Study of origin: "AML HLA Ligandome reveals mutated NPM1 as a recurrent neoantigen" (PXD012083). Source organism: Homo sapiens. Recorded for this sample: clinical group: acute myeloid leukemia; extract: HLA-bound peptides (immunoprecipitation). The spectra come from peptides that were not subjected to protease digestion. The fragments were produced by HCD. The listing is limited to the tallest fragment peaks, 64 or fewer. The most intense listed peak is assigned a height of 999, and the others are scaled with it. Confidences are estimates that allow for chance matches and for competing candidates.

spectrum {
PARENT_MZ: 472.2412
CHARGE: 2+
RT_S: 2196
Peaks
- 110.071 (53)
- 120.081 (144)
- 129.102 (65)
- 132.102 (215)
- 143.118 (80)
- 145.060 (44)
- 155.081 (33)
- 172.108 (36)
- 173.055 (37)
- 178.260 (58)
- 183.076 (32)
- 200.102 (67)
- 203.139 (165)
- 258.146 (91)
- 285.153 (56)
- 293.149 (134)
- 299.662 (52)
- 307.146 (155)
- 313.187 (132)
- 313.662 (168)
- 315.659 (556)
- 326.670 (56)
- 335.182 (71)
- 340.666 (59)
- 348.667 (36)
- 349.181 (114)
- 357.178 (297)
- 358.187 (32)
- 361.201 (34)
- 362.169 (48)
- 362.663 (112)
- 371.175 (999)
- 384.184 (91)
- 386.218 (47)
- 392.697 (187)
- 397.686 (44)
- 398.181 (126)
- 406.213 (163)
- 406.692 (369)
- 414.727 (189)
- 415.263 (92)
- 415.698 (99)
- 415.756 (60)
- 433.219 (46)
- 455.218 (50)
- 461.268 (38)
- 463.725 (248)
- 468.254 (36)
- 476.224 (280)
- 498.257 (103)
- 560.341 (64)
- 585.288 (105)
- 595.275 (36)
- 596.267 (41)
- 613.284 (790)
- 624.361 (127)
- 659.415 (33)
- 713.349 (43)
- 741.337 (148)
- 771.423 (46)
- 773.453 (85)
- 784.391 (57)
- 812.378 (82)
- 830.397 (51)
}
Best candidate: DGFRHQAL 99%
Calculated mass: 942.4672 Da | Precursor error: +0.7 ppm | Bond coverage: 7 of 7 | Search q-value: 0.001 | Protein match: Acidic fibroblast growth factor intracellular-binding protein (FIBP, O43427) | Species: Homo sapiens | Measured neutral mass: 942.468 Da | Order taken from the database: none
Ions assigned: 132.102 [y1], 203.139 [y2], 468.254 [y4], 624.361 [y5], 771.423 [y6], 386.218 [y6²⁺], 414.727 [y7²⁺], 173.055 [b2], 476.224 [b4], 613.284 [b5], 307.146 [b5²⁺], 741.337 [b6], 371.175 [b6²⁺], 812.378 [b7], 406.692 [b7²⁺], 313.187 [y3-H2O], 406.213 [y7-NH3²⁺], 595.275 [b5-H2O], 596.267 [b5-NH3], 362.169 [b6-H2O²⁺], 362.663 [b6-NH3²⁺], 397.686 [b7-H2O²⁺], 398.181 [b7-NH3²⁺], 145.060 [a2], 585.288 [a5], 713.349 [a6], 463.725 [parent-NH3²⁺], 172.108 [internal QA-CO], 200.102 [internal QA], 498.257 [internal GFRH], 110.071 [imm H], 120.081 [imm F]